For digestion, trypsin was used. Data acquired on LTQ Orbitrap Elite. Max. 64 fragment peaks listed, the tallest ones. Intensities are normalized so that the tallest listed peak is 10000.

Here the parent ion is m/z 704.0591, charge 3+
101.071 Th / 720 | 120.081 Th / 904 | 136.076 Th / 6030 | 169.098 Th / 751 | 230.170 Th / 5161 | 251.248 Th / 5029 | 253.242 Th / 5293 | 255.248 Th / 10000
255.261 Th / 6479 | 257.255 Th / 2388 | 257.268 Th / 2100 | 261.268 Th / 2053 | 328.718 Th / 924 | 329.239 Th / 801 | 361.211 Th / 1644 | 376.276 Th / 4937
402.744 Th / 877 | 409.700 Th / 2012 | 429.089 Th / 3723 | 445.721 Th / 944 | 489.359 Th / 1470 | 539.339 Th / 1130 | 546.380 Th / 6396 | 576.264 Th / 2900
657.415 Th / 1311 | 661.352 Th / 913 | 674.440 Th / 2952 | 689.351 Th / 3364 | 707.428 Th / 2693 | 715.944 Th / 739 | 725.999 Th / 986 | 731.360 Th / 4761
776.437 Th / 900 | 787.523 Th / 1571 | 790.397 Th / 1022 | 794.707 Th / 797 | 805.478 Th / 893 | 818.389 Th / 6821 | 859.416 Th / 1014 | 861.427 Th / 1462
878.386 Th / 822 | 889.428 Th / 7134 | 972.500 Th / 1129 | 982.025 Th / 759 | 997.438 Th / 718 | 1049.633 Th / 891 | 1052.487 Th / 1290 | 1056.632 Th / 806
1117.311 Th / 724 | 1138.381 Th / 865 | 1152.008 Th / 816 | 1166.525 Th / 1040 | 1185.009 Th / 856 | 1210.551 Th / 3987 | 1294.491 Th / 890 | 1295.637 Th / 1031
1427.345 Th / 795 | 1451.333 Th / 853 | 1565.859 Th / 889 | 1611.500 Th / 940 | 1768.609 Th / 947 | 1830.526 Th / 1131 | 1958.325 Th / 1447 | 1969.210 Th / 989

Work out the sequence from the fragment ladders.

For the precursor at m/z 704.0591 in charge state 3+, the neutral mass is 2109.155 Da.

y ions read from the C-terminal end; the starting point is water plus a proton (19.018):
y1 376.276: +357.258 = K(+229.16)
y2 489.359: +113.083 = L/I
y3 546.380: +57.021 = G
y4 674.440: +128.060 = Q
y5 787.523: +113.083 = L/I
Remaining mass between the last y ion and MH+: 1322.64 = a stretch of undetermined residues

The b-ion series, read from the N-terminus, with a start of 1.007 (one proton):
b? 576.264: +575.257 = a gap that may be C(+57.02) + W, after taking off the terminal +229.16 (this step gives no order)
b? 689.351: +113.087 = L/I
b? 818.389: +129.038 = E
b? 889.428: +71.039 = A
b? 1052.487: +163.059 = Y
b? 1210.551: +158.064 = a gap that may be A + S, or G + T (this step gives no order)

Between the cleavages of b 1210.551 and y 787.523, by the precursor mass: 113.10 = L/I

Partial sequence: <gap 575.257>LEAY<gap 158.064>LLQGLK[+229.1629]. Any L could be I.

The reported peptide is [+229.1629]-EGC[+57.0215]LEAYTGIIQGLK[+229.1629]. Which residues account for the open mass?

- [+229.1629]-EGC[+57.0215]: calculated 575.258, observed 575.257
- TG: calculated 158.069, observed 158.064
Total: 2109.155 Da calculated, 2109.155 Da from the precursor.

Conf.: secure, 99%
Peaks accounted for: 376.276 is y1 | 489.359 is y2 | 546.380 is y3 | 674.440 is y4 | 787.523 is y5 | 576.264 is b3 | 689.351 is b4 | 818.389 is b5 | 889.428 is b6 | 1052.487 is b7 | 1210.551 is b9 | 657.415 is y4-NH3 | 661.352 is a4 | 790.397 is a5 | 861.427 is a6 | 101.071 is Imm-Q | 136.076 is Imm-Y | 230.170 is whole tag